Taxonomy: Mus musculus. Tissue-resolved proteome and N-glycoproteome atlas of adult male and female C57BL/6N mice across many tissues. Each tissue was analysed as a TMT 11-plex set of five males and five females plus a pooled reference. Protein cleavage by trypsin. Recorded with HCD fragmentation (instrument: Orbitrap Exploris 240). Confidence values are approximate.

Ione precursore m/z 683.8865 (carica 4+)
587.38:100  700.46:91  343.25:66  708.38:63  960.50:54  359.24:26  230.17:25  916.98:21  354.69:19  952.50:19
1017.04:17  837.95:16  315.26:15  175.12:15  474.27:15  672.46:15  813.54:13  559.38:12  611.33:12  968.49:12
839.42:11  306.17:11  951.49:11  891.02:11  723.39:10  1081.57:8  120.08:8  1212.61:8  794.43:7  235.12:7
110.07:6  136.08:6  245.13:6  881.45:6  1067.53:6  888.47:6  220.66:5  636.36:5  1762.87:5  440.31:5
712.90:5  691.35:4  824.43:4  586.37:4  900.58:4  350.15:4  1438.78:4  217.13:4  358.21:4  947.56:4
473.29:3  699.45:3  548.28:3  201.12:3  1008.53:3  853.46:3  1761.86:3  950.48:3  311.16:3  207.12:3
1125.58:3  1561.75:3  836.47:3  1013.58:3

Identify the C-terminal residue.
Arginine, symbol R.

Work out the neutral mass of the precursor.
Taking the proton mass 1.00728 off the m/z and then multiplying by 4 gives 2731.517 Da.

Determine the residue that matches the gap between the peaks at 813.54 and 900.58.
The two peaks differ by 87.04; this matches serine (S), residue mass 87.03.

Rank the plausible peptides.
1. (tmt)-IPFLLSGTSYK(tmt)DLMPHDLAR	0.99

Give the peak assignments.
587.38,b3
700.46,b4
343.25,b1
708.38,y6
960.50,y15 2+
359.24,y3
230.17,tag ion
916.98,y14 2+
354.69,y6 2+
952.50,y8
1017.04,y16 2+
837.95,y12 2+
315.26,a1
175.12,y1
474.27,y4
672.46,a4
813.54,b5
559.38,a3
611.33,y5
839.42,y7
306.17,y5 2+
951.49,y15-H2O 2+
891.02,b12 2+
723.39,int SYK(tmt)D
120.08,immonium F
794.43,y11 2+
235.12,int PH
110.07,immonium H
136.08,immonium Y
245.13,int PF
1067.53,y9
888.47,y13 2+
636.36,int YK(tmt)D
440.31,b2
712.90,y10 2+
691.35,y6-NH3
586.37,int K(tmt)DL
900.58,b6
350.15,int PHD
217.13,int PF-CO
358.21,int PFL
947.56,b13 2+
473.29,int K(tmt)D
201.12,int LS
1008.53,y16-NH3 2+
207.12,int PH-CO

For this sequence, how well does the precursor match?
The calculated m/z comes out at 683.8857, for an error of +1.2 ppm.

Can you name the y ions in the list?
y1, y3, y4, y5, y6, y7, y8, y9, y10, y11, y12, y13, y14, y15 and y16.

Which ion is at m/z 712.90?
The annotation at m/z 712.90 is y10 2+, which stands for the last 10 residues (KDLMPHDLAR), charge 2+.